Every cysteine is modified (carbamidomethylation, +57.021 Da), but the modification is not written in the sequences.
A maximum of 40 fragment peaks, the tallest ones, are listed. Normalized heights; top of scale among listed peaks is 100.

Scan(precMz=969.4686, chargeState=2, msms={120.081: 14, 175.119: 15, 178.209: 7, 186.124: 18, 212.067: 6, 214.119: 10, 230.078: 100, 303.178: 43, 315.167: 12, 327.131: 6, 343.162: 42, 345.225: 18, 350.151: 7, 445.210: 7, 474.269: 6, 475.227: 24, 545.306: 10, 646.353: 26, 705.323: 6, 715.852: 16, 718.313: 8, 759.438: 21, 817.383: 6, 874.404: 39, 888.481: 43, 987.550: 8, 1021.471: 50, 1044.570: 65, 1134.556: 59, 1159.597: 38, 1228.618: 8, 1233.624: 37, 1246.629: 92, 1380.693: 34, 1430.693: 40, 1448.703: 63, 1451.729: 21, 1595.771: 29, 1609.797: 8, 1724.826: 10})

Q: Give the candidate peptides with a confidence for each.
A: DNLFW[+15.9949]SDGVEITAEGIR
How sure: 99%
Not ruled out: none close

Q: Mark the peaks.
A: 230.08 is b2; 1246.63 is y12; 1044.57 is y10; 1448.70 is y13; 888.48 is y8; 343.16 is b3; 1430.69 is y13-H2O; 1159.60 is y11; 1595.77 is y14; 646.35 is y6; 759.44 is y7; 345.23 is y3; 715.85 is y13-H2O++; 175.12 is y1; 120.08 is imm F; 315.17 is a3; 545.31 is y5; 1228.62 is y12-H2O; 987.55 is y9; 350.15 is internal FW[+15.9949]; 212.07 is b2-H2O; 474.27 is y4

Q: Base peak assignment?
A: Ion: b2. m/z: 230.078. Corresponds to the first 2 residues (DN), charge 1+.

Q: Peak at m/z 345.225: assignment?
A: Assignment for m/z 345.225: y3, i.e. the last 3 residues (GIR), charge 1+.